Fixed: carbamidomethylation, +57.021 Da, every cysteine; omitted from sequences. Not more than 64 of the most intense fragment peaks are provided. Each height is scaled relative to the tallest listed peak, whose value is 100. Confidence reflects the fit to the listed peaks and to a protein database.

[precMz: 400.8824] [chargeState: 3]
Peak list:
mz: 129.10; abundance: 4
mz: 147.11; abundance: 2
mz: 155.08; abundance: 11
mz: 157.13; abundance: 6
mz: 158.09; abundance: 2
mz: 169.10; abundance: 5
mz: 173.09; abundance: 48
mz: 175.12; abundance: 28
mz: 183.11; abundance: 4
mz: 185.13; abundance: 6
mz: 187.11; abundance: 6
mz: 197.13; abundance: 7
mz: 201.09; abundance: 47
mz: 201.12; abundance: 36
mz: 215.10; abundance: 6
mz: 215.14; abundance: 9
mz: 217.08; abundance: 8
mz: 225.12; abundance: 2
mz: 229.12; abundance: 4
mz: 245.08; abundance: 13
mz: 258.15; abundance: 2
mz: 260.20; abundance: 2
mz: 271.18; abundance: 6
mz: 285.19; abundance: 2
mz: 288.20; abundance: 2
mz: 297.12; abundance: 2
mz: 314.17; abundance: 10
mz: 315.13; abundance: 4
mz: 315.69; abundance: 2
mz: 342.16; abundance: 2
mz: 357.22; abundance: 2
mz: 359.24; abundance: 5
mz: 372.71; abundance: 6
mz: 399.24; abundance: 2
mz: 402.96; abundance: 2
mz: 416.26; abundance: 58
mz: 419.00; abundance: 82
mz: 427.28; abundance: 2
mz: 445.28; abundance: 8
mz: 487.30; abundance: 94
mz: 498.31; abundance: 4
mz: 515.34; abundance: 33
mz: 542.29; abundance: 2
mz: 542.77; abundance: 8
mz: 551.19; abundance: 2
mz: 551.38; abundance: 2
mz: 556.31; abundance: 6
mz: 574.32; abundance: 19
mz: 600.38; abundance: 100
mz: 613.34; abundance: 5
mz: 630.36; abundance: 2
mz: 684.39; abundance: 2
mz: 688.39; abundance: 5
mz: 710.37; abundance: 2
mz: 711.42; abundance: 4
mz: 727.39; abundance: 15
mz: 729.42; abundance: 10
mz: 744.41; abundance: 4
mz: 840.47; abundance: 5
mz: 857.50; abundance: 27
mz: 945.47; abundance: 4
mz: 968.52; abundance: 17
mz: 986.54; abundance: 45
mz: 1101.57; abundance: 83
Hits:
  VDELNDAIRR, 0.99
Molecular formula: C49H85N17O18
Theoretical neutral mass: 1199.6258 Da
Precursor mass error: -0.4 ppm
Intensity explained: 32%
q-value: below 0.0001
Observed mass: 1199.625 Da
Order taken from the database: A7-R9
Identified fragments: 158.09 [y1-NH3], 175.12 [y1], 187.11 [a2], 215.10 [b2], 315.69 [y5^2], 372.71 [y6^2], 427.28 [y3-NH3], 498.31 [y4-NH3], 515.34 [y4], 542.29 [y9-H2O^2], 542.77 [y9-NH3^2], 613.34 [y5-NH3], 630.36 [y5], 727.39 [y6-NH3], 744.41 [y6], 840.47 [y7-NH3], 857.50 [y7], 968.52 [y8-H2O], 986.54 [y8], 1101.57 [y9]

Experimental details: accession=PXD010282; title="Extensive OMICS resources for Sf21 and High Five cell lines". Organisms in this study: Spodoptera frugiperda and Trichoplusia ni. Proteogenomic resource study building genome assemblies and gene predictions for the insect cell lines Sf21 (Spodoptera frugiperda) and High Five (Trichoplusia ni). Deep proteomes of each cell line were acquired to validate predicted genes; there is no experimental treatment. Recorded for this sample: strain: High Five; material: cells; extract: tryptic peptides, high pH reversed-phase prefractionated; method: MaxQuant Andromeda peak list, HCD FTMS. Protein cleavage by trypsin. Note that fragments of known charge are reported as if singly charged.